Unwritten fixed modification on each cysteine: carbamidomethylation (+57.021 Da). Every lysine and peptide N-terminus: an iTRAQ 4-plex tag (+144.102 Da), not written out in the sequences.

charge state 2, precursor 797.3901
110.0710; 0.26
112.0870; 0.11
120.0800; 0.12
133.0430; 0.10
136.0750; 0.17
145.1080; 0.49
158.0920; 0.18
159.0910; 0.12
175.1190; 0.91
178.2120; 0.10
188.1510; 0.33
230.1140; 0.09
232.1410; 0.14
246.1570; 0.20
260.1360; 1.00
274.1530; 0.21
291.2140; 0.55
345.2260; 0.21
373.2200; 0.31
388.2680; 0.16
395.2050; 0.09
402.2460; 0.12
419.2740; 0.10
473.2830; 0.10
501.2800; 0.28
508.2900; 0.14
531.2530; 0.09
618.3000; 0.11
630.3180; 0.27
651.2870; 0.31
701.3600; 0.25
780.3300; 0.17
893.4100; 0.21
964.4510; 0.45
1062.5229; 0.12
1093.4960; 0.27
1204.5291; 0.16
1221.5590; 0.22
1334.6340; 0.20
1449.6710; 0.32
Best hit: DIQEALESCQTR, firm, 99%
Modified residues: only the fixed ones
Bond coverage: 8 of 11
Taxon: Mus musculus
Precursor neutral mass: 1592.766 Da
Stretches of unproven order: S8-T11
Peak labels: imm R-NH3 (112.0870) | imm C(cam) (133.0430) | intact tag (145.1080) | y1-NH3 (158.0920) | y1 (175.1190) | internal QT (230.1140) | a1 (232.1410) | b1 (260.1360) | a2 (345.2260) | b2 (373.2200) | a3 (473.2830) | b3 (501.2800) | b4 (630.3180) | y5 (651.2870) | b5 (701.3600) | y6 (780.3300) | y7 (893.4100) | y8 (964.4510) | y9 (1093.4960) | y10-NH3 (1204.5291) | y10 (1221.5590) | y11 (1334.6340)

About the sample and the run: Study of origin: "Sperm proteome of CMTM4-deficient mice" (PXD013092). Species sampled: Mus musculus. Sample details: material: sperm; itraq mix: Cmtm4 knockout and wild type. The enzyme used for digestion was trypsin. Recorded on Q Exactive.